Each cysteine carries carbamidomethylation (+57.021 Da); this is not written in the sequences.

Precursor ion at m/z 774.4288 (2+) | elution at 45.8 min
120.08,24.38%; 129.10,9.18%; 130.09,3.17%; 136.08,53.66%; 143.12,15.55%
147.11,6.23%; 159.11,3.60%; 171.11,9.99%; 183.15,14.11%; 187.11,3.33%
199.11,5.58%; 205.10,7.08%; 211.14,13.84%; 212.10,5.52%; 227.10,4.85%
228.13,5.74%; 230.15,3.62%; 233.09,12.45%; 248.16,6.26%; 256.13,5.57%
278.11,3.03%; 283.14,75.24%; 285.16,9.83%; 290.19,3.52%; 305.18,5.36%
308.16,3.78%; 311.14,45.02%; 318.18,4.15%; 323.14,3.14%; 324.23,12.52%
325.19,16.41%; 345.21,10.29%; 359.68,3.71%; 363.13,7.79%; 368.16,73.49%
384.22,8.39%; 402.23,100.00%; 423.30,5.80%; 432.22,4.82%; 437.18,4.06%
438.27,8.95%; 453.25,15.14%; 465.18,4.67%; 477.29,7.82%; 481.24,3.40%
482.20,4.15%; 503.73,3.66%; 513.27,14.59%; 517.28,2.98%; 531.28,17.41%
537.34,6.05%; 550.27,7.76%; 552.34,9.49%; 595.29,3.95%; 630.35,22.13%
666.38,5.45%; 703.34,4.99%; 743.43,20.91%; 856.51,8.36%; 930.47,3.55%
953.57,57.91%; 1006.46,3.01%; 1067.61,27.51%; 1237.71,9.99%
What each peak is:
| m/z | ion |
|---|---|
| 147.11 | y1 |
| 248.16 | y2 |
| 305.18 | y3 |
| 402.23 | y4 |
| 531.28 | y5 |
| 630.35 | y6 |
| 743.43 | y7 |
| 856.51 | y8 |
| 953.57 | y9 |
| 477.29 | y9(2+) |
| 1067.61 | y10 |
| 1237.71 | y12 |
| 311.14 | b2 |
| 368.16 | b3 |
| 481.24 | b4 |
| 595.29 | b5 |
| 129.10 | y1-18 |
| 130.09 | y1-17 |
| 230.15 | y2-18 |
| 384.22 | y4-18 |
| 513.27 | y5-18 |
| 283.14 | a2 |
| 453.25 | a4 |
| 143.12 | GI-28 internal |
| 171.11 | GI internal |
| 183.15 | PI-28 internal |
| 199.11 | EP-28 internal |
| 205.10 | FG internal |
| 211.14 | PI internal |
| 212.10 | NP internal |
| 227.10 | EP internal |
| 228.13 | IN internal |
| 256.13 | PGT internal |
| 285.16 | GIN internal |
| 318.18 | FGI internal |
| 324.23 | PII internal |
| 325.19 | INP internal |
| 423.30 | PIIV internal |
| 432.22 | FGIN internal |
| 438.27 | INPI internal |
| 552.34 | PIIVE internal |
| 120.08 | immonium F |
| 136.08 | immonium Y |
Suggested sequence: YFGINPIIVEPGTK
Certainty: confident
Mods: none
Chemical formula: C74H114N16O20
Calculated monoisotopic mass: 1546.8395 Da
Backbone bonds with an ion: 12 of 13
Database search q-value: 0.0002
Species: Roseburia intestinalis
Measured neutral mass: 1546.843 Da

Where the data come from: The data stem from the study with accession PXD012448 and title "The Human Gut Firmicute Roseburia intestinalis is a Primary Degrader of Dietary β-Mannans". Taxon: Roseburia intestinalis L1-82. Sample conditions: strain: L1-82; genome: PRJNA30005; medium: YCFA with 0.5% acetylated galactoglucomannan; time: mid-exponential phase. Digestion protease: trypsin. These are HCD spectra acquired on Q Exactive.